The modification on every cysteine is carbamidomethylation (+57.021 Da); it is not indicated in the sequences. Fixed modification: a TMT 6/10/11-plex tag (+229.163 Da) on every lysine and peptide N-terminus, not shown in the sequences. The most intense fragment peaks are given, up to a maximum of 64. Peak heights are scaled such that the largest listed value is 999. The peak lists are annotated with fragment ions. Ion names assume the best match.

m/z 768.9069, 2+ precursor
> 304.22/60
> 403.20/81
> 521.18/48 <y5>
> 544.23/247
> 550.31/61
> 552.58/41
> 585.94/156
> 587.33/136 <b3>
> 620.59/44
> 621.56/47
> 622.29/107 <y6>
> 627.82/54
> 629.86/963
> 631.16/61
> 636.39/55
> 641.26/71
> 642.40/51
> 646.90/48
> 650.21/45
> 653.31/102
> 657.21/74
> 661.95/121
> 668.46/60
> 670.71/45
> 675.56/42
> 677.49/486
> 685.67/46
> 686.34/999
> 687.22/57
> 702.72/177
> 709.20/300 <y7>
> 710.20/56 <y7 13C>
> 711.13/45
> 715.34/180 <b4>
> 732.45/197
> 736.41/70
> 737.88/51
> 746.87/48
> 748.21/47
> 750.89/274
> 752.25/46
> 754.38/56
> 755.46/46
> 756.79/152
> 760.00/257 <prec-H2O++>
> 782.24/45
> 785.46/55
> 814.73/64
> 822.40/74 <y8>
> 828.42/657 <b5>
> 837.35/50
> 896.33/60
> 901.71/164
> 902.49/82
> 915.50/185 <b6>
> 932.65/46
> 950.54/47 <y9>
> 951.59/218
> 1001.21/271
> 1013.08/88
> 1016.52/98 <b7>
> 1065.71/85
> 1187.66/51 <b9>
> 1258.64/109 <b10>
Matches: {"DEIQISTGNALF": "confident, 99%"}
Calculated mass: 1535.8034 Da | Cleavages seen: 7 of 11 | Measured neutral mass: 1535.799 Da | Cleavage: one end was not made by the enzyme | Residues whose order the peaks leave open: D1-I3, G8-N9, L11-F12

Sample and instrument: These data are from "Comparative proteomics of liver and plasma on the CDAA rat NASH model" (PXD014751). The sample was prepared from Rattus norvegicus. Recorded for this sample: strain: Han Wistar (RjHan:WI); time: 12 weeks on diet; diet: CDAA and CSAA animals mixed in one TMT plex. The protease used was trypsin. Instrument used: Orbitrap Fusion Lumos. Fragmentation used: CID. Fragment m/z values are accurate only to about 0.5.